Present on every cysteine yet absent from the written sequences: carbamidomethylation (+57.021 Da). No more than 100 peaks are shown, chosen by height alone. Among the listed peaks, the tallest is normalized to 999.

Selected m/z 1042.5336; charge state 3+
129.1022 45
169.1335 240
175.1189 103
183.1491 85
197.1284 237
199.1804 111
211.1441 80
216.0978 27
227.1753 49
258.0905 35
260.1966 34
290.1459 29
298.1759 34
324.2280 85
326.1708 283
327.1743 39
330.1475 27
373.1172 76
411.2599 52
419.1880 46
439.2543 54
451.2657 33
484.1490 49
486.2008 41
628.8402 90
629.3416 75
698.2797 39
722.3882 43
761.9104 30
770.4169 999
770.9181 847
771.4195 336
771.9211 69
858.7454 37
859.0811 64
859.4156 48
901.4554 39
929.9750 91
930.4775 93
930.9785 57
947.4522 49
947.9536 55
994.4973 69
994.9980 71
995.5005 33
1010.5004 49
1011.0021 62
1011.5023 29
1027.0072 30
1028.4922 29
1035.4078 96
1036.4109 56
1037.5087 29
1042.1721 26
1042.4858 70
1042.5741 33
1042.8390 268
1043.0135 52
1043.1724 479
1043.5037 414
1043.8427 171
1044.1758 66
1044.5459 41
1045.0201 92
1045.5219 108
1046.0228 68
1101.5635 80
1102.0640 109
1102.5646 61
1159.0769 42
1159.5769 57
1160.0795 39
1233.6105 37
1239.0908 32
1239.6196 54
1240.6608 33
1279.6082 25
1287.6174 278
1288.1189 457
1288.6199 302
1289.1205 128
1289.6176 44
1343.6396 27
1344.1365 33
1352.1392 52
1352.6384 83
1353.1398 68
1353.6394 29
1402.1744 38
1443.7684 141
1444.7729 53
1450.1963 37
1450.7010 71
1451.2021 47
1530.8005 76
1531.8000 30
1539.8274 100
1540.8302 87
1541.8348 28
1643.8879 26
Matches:
1. LLPVEPCDLTEGFDPSVPPRTPQEYLR: 0.99
Elemental formula: C140H217N35O44S
Precursor mass error: +8.0 ppm
Intensity explained: 68%
Bond coverage: 14 of 26
Source protein: Gem-associated protein 2 (GEMIN2, O14893)
Protein positions: 28-54
Protein's organism: Homo sapiens
Observed mass: 3124.579 Da
Order not shown by the fragments: G12-D14, P15-V17, P18-E24, Y25-L26
Annotation: 175.1189 y1; 451.2657 y3; 628.8402 y10++; 1539.8274 y13; 770.4169 y13++; 929.9750 y16++; 994.4973 y17++; 1045.0201 y18++; 1101.5635 y19++; 1159.0769 y20++; 1239.0908 y21++; 1287.6174 y22++; 1352.1392 y23++; 1450.1963 y25++; 227.1753 b2; 324.2280 b3; 761.9104 y13-NH3++; 199.1804 a2; 169.1335 internal-PV-CO; 183.1491 internal-LP-CO; 197.1284 internal-PV; 211.1441 internal-LP; 258.0905 internal-PC; 326.1708 internal-PVE; 373.1172 internal-PCD; 439.2543 internal-LPVE; 486.2008 internal-VEPC; 698.2797 internal-PVEPCD; 327.1743 internal-PVE isotope; 629.3416 y10++ isotope; 770.9181 y13++ isotope; 771.4195 y13++ 2nd isotope; 771.9211 y13++ 3rd isotope; 930.4775 y16++ isotope; 930.9785 y16++ 2nd isotope; 994.9980 y17++ isotope; 995.5005 y17++ 2nd isotope; 1045.5219 y18++ isotope; 1046.0228 y18++ 2nd isotope; 1102.0640 y19++ isotope; 1102.5646 y19++ 2nd isotope; 1159.5769 y20++ isotope; 1160.0795 y20++ 2nd isotope; 1288.1189 y22++ isotope; 1288.6199 y22++ 2nd isotope; 1289.1205 y22++ 3rd isotope; 1352.6384 y23++ isotope; 1353.1398 y23++ 2nd isotope; 1353.6394 y23++ 3rd isotope; 1450.7010 y25++ isotope; 1451.2021 y25++ 2nd isotope; 1540.8302 y13 isotope; 1541.8348 y13 2nd isotope

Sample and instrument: Sample source (organism): Homo sapiens. Sample conditions: clinical group: histologically normal; time: fetal; material: testis; extract: basic reversed-phase peptide fractionation; method: basic reversed-phase fractionation, LTQ Orbitrap Elite; fraction: 25. Digestion enzyme: trypsin. The fragments were produced by HCD.